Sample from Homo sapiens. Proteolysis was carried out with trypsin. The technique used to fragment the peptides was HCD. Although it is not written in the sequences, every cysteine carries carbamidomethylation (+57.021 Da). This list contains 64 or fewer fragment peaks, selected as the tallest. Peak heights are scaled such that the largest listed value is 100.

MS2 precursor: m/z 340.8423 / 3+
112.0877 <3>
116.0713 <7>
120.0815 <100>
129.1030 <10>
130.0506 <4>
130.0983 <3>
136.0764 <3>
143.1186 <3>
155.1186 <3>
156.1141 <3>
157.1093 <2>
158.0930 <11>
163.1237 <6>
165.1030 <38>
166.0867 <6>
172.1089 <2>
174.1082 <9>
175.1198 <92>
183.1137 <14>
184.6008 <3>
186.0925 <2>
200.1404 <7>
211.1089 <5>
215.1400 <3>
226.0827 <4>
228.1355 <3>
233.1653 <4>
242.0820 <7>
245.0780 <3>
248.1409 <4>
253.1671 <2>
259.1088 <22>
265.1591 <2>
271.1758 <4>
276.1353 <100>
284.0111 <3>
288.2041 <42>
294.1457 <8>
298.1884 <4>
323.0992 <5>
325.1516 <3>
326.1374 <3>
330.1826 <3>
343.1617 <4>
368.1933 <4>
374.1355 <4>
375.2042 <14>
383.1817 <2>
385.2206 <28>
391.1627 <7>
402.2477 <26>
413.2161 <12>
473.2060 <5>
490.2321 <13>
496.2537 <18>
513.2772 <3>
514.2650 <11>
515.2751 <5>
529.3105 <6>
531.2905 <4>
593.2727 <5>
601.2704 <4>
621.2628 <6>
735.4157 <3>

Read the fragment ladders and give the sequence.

A neutral mass of 1019.505 Da follows from the precursor at m/z 340.8423 with charge 3+.

y fragments, read from the C-terminus, starting with one water and one proton (19.018):
y1 175.1198: +156.1020 = R
y2 288.2041: +113.0843 = L/I
y3 402.2477: +114.0436 = N
y4 531.2905: +129.0428 = E
Taking the last y ion from MH+ leaves 489.22 = residues left unassigned

The b series goes from the N-terminus, and its starting value is a proton (1.007):
b2 276.1353: +275.1280 = tentatively F + Q, or K + M(+15.99), order unknown
b3 375.2042: +99.0689 = V
b4 490.2321: +115.0279 = D

Combined: [gap 275.1280]VDENLR. These steps give only the mass of each gap. Each L may be isoleucine.

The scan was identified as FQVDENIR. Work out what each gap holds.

The gap of 275.1280 is FQ, calculated 275.127.
Its calculated mass is 1019.504 Da, and the precursor gives 1019.505.

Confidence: 99%
Assigned peaks:
m/z 175.1198: y1
m/z 288.2041: y2
m/z 402.2477: y3
m/z 531.2905: y4
m/z 276.1353: b2
m/z 375.2042: b3
m/z 490.2321: b4
m/z 157.1093: y1-H2O
m/z 158.0930: y1-NH3
m/z 271.1758: y2-NH3
m/z 385.2206: y3-NH3
m/z 513.2772: y4-H2O
m/z 514.2650: y4-NH3
m/z 259.1088: b2-NH3
m/z 473.2060: b4-NH3
m/z 248.1409: a2
m/z 200.1404: internal QV-CO
m/z 228.1355: internal QV
m/z 245.0780: internal DE
m/z 343.1617: internal QVD
m/z 112.0877: immonium R-NH3
m/z 120.0815: immonium F